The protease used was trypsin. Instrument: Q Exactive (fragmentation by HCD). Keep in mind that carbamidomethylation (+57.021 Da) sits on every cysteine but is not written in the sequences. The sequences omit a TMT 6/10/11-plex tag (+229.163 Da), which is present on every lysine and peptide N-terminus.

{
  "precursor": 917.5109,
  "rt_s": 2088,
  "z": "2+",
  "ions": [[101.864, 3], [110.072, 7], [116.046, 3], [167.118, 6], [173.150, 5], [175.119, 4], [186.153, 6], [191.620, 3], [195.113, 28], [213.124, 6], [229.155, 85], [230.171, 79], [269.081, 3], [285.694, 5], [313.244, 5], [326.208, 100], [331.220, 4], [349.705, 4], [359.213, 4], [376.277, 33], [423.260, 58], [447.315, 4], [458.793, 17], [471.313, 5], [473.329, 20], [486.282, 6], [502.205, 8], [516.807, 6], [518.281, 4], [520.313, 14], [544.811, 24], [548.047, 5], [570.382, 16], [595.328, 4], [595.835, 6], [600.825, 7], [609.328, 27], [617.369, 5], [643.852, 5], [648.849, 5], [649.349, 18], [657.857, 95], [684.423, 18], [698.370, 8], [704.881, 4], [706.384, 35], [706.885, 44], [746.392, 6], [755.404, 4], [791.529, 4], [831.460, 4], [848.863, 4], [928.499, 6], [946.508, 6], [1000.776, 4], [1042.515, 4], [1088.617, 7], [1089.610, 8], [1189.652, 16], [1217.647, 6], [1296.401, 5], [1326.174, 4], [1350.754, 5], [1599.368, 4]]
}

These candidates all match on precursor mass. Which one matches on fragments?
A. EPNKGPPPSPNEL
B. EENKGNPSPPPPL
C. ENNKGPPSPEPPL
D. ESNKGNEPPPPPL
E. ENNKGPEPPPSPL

Choose D, ESNKGNEPPPPPL. A count of matched b and y ions gives 1 for A, 7 for B, 3 for C, 12 for D and 2 for E.

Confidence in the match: confident
Assigned peaks: 326.21 (y3); 657.86 (b8 2+); 229.16 (y2); 230.17 (tag ion); 423.26 (y4); 706.89 (b9 2+ isotope); 706.38 (b9 2+); 195.11 (internal PP); 609.33 (b7 2+); 544.81 (b6 2+); 649.35 (b8-NH3 2+); 1189.65 (a7); 520.31 (y5); 1088.62 (b6); 167.12 (internal PP-CO); 1217.65 (b7); 746.39 (b10-NH3 2+); 648.85 (b8-H2O 2+); 617.37 (y6); 359.21 (b1); 331.22 (a1)